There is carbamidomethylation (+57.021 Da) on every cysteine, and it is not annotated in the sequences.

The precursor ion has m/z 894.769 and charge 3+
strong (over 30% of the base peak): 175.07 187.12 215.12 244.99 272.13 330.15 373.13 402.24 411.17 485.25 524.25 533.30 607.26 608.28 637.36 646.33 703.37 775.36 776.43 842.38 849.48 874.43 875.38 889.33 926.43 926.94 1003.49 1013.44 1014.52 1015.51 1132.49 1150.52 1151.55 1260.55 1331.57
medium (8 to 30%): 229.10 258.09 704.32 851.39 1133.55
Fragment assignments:
y1 +R: 175.07
y3 +LN: 402.24
y4 +M: 533.30
y5 +L: 646.33
y6 +E: 775.36
y7 +V: 874.43
y8 +E: 1003.49
y9 +E: 1132.49
y10 +Q: 1260.55
y11 +A: 1331.57
b7: 851.39
y4-H2O^2+: 258.09
y6 13C: 776.43
y7 13C: 875.38
y9 13C: 1133.55
Suggested sequence: IVAYM[Oxidation]AWSDGQLAQEEVELMLNR
Assignment confidence: 99%
Modified residues: oxidation on M5
Formula: C117H184N30O38S2
Calculated mass: 2681.2829 Da
Backbone bonds with an ion: 11 of 22
From protein: Co-chaperone DjlA N-terminal domain-containing protein (Tery_1040, Q117B2)
Position in protein: 21-43
Protein's organism: Trichodesmium erythraeum
Order not shown by the fragments: I1-W7, S8-L12, L21-N22

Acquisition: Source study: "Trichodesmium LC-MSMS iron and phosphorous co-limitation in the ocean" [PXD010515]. The sample was sourced from Trichodesmium erythraeum IMS101. Recorded for this sample: strain: IMS101. The proteins were cleaved with trypsin. The spectra were recorded on Orbitrap Fusion. MS2 resolution: low (0.5 m/z tolerance).